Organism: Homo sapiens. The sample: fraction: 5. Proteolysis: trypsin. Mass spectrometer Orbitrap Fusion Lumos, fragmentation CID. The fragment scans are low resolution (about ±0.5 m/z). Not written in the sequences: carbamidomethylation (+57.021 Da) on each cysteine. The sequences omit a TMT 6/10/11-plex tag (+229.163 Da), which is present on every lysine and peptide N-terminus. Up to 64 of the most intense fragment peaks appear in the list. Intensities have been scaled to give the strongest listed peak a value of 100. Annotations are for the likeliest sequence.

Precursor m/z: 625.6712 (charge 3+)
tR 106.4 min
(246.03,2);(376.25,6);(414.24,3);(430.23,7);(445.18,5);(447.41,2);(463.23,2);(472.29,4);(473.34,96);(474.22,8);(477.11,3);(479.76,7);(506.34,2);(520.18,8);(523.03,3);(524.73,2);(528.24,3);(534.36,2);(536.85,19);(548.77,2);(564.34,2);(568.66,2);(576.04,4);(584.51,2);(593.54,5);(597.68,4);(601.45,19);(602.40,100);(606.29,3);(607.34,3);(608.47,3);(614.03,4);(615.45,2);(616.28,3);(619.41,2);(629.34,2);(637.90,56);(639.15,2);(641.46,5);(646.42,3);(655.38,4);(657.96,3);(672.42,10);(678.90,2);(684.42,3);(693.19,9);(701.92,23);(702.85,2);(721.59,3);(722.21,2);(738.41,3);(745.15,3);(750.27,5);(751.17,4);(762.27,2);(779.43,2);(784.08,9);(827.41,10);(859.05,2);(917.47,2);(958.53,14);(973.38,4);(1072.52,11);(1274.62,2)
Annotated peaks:
376.25,y1
473.34,y2
601.45,y3
672.42,y4
917.47,y6
430.23,b2
641.46,b4
827.41,b5
958.53,b6
479.76,b6++
1072.52,b7
536.85,b7++
602.40,b8++
1274.62,b9
637.90,b9++
701.92,b10++
655.38,y4-NH3
693.19,b10-H2O++ or b10-NH3++
474.22,y2 13C
Top hit: SLPNWMNMAQPK
Confidence: 99%
Next best: none found
Molecular formula: C78[13C]8H137N19[15N]2O21S2; Explained intensity: 75%; Bond coverage: 9 of 11; Protein: Exocyst complex component 4 (EXOC4, Q96A65); Organism: Homo sapiens; Observed mass: 1873.992 Da; Residues whose order the peaks leave open: S1-L2, P3-N4